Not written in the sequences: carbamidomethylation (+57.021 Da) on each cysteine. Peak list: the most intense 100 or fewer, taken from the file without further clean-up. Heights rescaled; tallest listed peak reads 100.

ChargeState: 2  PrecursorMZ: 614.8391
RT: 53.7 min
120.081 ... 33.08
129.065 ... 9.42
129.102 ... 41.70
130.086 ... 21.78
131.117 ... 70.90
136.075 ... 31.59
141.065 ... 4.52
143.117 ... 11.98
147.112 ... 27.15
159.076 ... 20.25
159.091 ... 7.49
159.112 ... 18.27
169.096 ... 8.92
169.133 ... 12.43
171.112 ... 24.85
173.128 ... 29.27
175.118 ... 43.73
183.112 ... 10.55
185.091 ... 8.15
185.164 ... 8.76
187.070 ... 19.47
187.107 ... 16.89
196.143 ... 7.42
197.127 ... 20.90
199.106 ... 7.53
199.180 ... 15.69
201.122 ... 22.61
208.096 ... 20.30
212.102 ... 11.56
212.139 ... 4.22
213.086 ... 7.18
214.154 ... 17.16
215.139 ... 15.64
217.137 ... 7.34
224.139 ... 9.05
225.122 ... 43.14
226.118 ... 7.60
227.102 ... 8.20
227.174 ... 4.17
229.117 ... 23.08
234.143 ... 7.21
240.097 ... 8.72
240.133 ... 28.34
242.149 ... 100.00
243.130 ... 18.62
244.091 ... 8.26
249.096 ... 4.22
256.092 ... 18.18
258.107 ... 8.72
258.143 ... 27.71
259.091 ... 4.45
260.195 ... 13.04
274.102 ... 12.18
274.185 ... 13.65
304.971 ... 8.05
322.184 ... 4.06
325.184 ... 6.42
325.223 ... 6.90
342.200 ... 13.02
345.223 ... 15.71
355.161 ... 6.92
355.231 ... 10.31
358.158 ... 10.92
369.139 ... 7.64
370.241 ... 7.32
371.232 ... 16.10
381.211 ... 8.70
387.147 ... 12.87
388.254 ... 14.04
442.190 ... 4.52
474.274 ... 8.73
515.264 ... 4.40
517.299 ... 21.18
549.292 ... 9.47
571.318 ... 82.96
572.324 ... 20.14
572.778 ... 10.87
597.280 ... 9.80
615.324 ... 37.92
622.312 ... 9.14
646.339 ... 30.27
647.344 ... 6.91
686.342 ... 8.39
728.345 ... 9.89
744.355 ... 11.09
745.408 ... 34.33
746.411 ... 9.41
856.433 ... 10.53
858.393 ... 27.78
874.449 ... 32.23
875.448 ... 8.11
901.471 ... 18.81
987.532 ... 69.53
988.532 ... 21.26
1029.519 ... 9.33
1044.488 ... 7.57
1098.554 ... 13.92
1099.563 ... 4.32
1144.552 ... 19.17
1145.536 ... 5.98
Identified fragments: 147.112 (y1), 260.195 (y2), 388.254 (y3), 517.299 (y4), 646.339 (y5), 745.408 (y6), 874.449 (y7), 987.532 (y8), 242.149 (b2), 355.231 (b3), 129.102 (y1-H2O), 130.086 (y1-NH3), 370.241 (y3-H2O), 371.232 (y3-NH3), 856.433 (y7-H2O), 1098.554 (y9-NH3), 549.292 (y9-H2O^2), 224.139 (b2-H2O), 225.122 (b2-NH3), 214.154 (a2), 342.200 (int(LEV)), 358.158 (int(EVE)), 369.139 (int(EEQ-H2O)), 387.147 (int(EEQ)), 647.344 (y5 iso1), 746.411 (y6 iso1), 875.448 (y7 iso1), 988.532 (y8 iso1), 1099.563 (y9-NH3 iso1)
Top candidate: LQLEVEEQLK
Match confidence: near certain
Modified residues: none | Molecular formula: C54H93N13O19 | Calculated mass: 1227.6711 Da | Error: -6.0 ppm | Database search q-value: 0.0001 | Species: Mus musculus

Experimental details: Sample species: Mus musculus. Sample conditions: material: male germ cells; fraction: fraction 1. Proteolysis was carried out with trypsin. Mass spectrometer: Q Exactive HF. Fragmentation method: HCD.